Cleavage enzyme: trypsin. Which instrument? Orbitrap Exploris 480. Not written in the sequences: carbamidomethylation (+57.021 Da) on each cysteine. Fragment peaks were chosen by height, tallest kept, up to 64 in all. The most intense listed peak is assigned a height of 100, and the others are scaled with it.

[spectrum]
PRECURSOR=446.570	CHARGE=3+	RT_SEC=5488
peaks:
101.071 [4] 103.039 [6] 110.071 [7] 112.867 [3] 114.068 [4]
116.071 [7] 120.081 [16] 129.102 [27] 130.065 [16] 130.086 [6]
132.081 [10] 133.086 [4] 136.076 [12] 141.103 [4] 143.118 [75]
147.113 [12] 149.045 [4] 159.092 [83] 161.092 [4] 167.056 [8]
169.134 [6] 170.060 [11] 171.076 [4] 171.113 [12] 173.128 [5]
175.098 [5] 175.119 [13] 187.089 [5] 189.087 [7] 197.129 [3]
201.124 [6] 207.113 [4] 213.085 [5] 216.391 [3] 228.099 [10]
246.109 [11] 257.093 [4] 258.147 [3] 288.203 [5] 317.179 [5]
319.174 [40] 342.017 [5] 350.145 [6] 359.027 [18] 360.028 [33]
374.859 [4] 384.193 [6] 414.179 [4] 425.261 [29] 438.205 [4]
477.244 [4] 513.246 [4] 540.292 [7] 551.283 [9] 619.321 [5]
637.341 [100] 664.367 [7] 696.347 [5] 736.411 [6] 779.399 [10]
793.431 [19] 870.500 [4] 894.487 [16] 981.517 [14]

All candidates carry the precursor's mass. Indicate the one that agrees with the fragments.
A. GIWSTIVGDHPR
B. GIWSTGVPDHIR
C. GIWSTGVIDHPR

Pick B, GIWSTGVPDHIR.

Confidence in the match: very strong
Labelled peaks: y1 175.119, y2 288.203, y3 425.261, y4 540.292, y5 637.341, y5++ 319.174, y6 736.411, y7 793.431, y8 894.487, y9 981.517, b2 171.113, y5-H2O 619.321, a2 143.118, int. ST-CO 161.092, int. VP-CO 169.134, int. ST-H2O 171.076, int. ST 189.087, int. VP 197.129, int. STG-H2O 228.099, int. STG 246.109, int. TGV 258.147, int. PDH 350.145, imm. H 110.071, imm. W 159.092